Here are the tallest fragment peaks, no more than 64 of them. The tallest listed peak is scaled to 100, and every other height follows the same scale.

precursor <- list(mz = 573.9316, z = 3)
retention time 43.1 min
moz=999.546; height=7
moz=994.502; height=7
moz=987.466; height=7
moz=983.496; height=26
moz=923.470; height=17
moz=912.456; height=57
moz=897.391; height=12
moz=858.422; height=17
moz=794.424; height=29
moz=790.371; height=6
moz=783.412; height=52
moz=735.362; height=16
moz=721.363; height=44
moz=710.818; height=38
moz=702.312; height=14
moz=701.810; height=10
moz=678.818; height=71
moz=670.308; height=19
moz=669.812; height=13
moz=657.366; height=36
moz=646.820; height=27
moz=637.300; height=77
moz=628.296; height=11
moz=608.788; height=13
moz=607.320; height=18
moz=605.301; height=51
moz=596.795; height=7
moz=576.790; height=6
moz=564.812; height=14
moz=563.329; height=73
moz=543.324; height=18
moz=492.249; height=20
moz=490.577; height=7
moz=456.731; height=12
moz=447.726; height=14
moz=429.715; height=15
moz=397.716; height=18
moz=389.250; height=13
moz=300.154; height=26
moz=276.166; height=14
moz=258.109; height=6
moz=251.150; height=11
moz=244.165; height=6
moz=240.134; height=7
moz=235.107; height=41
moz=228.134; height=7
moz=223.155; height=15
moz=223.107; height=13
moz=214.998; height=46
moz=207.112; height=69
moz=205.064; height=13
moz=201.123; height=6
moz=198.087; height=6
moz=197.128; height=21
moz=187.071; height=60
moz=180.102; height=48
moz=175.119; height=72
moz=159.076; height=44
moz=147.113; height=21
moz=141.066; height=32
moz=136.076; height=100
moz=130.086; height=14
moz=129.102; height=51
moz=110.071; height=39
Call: GEIM[Oxidation]GGTAEHNAM[Oxidation]ITR (99%)
Molecular formula: C68H114N22O26S2
Mass error: +0.8 ppm
Intensity explained: 46%
Cleavages seen: 11 of 15
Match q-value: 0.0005
Observed mass: 1718.773 Da
Annotated peaks: 110.071 (imm(H)); 159.076 (a2); 175.119 (y1); 187.071 (b2); 276.166 (y2); 300.154 (b3); 389.250 (y3); 397.716 (y7-CH4SO++); 429.715 (y7++); 543.324 (y5-CH4SO); 576.790 (y11-CH4SO++); 605.301 (y12-CH4SO++); 607.320 (y5); 608.788 (y11++); 628.296 (y12-H2O++); 637.300 (y12++); 657.366 (y6-CH4SO); 678.818 (y13-CH4SO++); 701.810 (y13-H2O++); 702.312 (y13-H2O++ isotope); 710.818 (y13++); 721.363 (y6); 794.424 (y7-CH4SO); 858.422 (y7); 923.470 (y8-CH4SO); 987.466 (y8); 994.502 (y9-CH4SO)
Looks chimeric with: YAEGYPYKR/2 at m/z 573.78, with 235.107 (b2); 563.329 (y4); 783.412 (y6); 912.456 (y7); 983.496 (y8)

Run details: Conditions of this sample: organism: microbial mat metagenome (Epsilon- and Gammaproteobacteria); material: filamentous microbial biofilm; setting: shallow-water marine gas vent, about 3 m depth; extract: total protein, Laemmli buffer and urea, in-gel trypsin digest; method: label-free nanoLC-MS/MS, C18, Q Exactive HF, data-dependent acquisition. Digestion protease: trypsin.